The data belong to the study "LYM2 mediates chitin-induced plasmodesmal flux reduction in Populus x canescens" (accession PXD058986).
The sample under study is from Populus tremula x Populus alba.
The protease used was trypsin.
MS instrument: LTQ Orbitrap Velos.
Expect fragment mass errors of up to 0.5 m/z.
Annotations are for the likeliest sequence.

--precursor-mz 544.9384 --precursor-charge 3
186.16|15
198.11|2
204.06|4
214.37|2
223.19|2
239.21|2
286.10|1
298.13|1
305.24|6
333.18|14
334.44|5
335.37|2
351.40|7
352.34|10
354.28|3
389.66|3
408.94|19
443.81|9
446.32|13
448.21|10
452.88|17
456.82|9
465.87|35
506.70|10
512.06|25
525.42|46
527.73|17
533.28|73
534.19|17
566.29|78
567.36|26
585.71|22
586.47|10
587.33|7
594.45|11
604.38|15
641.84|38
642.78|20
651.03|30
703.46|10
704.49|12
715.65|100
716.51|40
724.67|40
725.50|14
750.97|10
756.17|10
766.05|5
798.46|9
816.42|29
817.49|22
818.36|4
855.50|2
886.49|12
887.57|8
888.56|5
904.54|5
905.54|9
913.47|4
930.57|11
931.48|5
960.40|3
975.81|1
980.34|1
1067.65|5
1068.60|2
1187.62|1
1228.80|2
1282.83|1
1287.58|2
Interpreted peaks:
ion	m/z
y2	204.06
y3	351.40
y5	566.29
y7	816.42
y7++	408.94
y8	930.57
y8++	465.87
y11	1187.62
y11++	594.45
y12++	651.03
y13++	724.67
b2	186.16
b3	333.18
b4	446.32
b5	533.28
b6	604.38
b7	703.46
b7++	352.34
b9	904.54
b9++	452.88
b10	1067.65
b12++	641.84
b13++	715.65
y7-H2O	798.46
y8-NH3	913.47
y8-H2O++	456.82
y14-H2O++	750.97
b9-H2O	886.49
b9-H2O++	443.81
b10-H2O++	525.42
a3	305.24
b5 M+1	534.19
y5 M+1	567.36
b9-H2O M+1	887.57
y8 M+1	931.48
b10 M+1	1068.60
ID: NAFLSAVNSYSQFGK
Probability correct: 99%
Calculated mass: 1631.7944 Da; Intensity explained: 73%; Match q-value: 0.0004; Neutral mass: 1631.793 Da